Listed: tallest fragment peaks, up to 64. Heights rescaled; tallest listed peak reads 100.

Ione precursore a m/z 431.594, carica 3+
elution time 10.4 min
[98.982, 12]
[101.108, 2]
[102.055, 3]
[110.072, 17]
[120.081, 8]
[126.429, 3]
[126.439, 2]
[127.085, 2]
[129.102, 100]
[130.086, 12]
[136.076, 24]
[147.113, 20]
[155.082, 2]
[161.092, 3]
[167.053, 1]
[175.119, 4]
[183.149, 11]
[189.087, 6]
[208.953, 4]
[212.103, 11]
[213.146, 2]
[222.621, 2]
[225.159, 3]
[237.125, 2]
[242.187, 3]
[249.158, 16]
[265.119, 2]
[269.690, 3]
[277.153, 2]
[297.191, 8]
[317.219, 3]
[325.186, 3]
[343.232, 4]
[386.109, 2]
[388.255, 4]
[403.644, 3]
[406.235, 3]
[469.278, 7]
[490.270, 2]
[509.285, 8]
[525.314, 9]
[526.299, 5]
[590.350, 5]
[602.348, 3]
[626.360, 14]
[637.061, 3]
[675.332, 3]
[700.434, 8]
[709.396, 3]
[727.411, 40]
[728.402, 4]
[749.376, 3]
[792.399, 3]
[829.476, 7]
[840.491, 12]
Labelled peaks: 147.113 y1, 317.219 y3, 388.255 y4, 525.314 y5, 626.360 y6, 727.411 y7, 840.491 y8, 469.278 y9++, 526.299 y11++, 590.350 y12++, 242.187 b2, 129.102 y1-H2O, 130.086 y1-NH3, 709.396 y7-H2O, 225.159 b2-NH3, 212.103 int GGP, 325.186 int GGPI, 101.108 imm K, 110.072 imm H
Peptide call: LKGGPITTHAGLK
How sure: 99%
Modified residues: none; Formula: C58H101N17O16; Calculated monoisotopic mass: 1291.7612 Da; Intensity explained: 61%; Cleavages seen: 10 of 12; Source protein: serine C-palmitoyltransferase (SMACR_05919, A0A8S8ZU23); Protein positions: 458-470; Measured neutral mass: 1291.760 Da; Stretches of unproven order: G11-L12

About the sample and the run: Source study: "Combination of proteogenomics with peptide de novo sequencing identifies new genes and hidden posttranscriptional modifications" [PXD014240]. The origin of the sample is Sordaria macrospora. Sample conditions: strain: R19027 (wild type); genotype: wild type; genome: PRJNA391581; material: mycelium; time: 7 days; medium: BMM liquid medium; method: trypsin digestion, pH 8. Cleavage enzyme: trypsin.